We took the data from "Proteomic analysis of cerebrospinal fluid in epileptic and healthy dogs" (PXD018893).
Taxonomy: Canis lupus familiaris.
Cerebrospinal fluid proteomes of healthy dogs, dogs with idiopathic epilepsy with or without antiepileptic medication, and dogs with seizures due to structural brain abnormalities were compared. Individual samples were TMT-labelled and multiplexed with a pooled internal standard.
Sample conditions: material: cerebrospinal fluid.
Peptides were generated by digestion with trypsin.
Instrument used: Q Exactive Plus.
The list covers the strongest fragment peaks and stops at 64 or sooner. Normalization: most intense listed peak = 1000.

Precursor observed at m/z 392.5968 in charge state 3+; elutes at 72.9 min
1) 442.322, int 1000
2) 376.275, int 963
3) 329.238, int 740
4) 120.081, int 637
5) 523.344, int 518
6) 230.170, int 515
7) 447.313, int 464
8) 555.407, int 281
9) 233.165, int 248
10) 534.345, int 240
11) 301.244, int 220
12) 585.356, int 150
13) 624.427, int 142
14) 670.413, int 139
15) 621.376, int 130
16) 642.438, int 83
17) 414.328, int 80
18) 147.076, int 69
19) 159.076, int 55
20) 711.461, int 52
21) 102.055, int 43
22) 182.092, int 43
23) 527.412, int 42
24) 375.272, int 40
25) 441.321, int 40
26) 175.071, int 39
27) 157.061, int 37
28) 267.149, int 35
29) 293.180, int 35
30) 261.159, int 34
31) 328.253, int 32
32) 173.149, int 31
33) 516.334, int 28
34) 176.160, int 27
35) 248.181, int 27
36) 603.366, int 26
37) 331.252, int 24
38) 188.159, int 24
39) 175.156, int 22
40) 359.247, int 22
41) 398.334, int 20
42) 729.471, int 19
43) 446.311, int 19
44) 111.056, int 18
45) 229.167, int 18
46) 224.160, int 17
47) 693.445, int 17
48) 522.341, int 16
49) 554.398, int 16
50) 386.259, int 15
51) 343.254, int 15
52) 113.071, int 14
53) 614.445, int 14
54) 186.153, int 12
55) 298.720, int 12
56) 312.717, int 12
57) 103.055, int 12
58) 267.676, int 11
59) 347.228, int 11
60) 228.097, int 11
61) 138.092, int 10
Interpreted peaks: {"int. SS-CO": 147.08, "int. SS-H2O": 157.06, "int. SA": 159.08, "int. SS": 175.07, "y2++": 224.16, "intact tag": 230.17, "y3++": 267.68, "a1": 301.24, "b1": 329.24, "y1-NH3": 359.25, "y1": 376.28, "a2": 414.33, "b2": 442.32, "y2": 447.31, "y3-H2O": 516.33, "a3": 527.41, "y3": 534.35, "b3": 555.41, "y4-H2O": 603.37, "a4": 614.45, "y4": 621.38, "b4-H2O": 624.43, "b4": 642.44, "b5-H2O": 711.46, "b5": 729.47}
Top candidate: [TMT6plex]-VLLSSAK[TMT6plex]
Probability correct: 99%
Bonds covered: 6 of 6
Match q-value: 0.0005
Neutral mass: 1174.769 Da